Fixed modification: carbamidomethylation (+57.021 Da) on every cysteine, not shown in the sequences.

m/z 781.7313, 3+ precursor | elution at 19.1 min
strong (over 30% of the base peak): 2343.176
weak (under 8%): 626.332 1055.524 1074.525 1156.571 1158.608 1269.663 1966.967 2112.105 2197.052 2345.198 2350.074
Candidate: GQPREPQVYTLPPSREEMTK [0.60]
Measured neutral mass: 2342.172 Da
Peak identities:
- precursor, 2343.18
- y9, 1074.53
- b11-H2O²⁺, 626.33
- b11, 1269.66
- b19, 2197.05
- b10, 1156.57
- b9, 1055.52

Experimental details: Organism(s): Homo sapiens. Peptides were produced with trypsin as the protease. Spectra from maXis.